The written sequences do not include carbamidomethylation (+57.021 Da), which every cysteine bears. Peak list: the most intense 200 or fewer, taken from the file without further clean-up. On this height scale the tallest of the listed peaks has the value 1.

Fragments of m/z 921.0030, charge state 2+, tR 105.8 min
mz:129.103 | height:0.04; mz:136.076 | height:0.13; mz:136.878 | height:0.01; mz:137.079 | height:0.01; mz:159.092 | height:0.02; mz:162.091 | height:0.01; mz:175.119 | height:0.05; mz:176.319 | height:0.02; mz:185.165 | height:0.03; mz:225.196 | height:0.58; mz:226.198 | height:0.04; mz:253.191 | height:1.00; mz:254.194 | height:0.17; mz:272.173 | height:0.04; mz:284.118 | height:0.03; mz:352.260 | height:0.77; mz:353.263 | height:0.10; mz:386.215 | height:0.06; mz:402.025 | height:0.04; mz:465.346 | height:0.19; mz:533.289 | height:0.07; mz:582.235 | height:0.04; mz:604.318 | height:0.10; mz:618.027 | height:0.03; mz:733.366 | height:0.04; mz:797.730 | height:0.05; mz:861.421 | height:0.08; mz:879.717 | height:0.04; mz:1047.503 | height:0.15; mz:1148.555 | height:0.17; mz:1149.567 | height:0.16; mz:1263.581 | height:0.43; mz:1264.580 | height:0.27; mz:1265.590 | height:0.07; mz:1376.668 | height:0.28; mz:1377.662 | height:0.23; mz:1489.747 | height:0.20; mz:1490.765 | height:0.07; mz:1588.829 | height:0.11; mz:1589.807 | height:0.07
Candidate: [Delta:H(2)C(2)]-ILVLIDTWQEAFGGPR 85%
Modifications: an acetaldehyde adduct on the N-terminus | Theoretical neutral mass: 1839.9883 Da | Mass error: +1.7 ppm | Intensity explained: 90% | Bond coverage: 13 of 15 | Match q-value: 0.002 | Observed mass: 1839.991 Da | Residues whose order the peaks leave open: I1-L2
Explained peaks: imm W (159.092) | y1 (175.119) | a2 (225.196) | a2 isotope (226.198) | b2 (253.191) | b2 isotope (254.194) | y2 (272.173) | b3 (352.260) | b3 isotope (353.263) | y4 (386.215) | b4 (465.346) | y5 (533.289) | y6 (604.318) | y7 (733.366) | y8 (861.421) | y9 (1047.503) | y10 (1148.555) | y10 isotope (1149.567) | y11 (1263.581) | y11 isotope (1264.580) | y11 2nd isotope (1265.590) | y12 (1376.668) | y12 isotope (1377.662) | y13 (1489.747) | y14 (1588.829)

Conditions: The material is from Arabidopsis thaliana. Protease for the digest: trypsin. Measured on Q Exactive.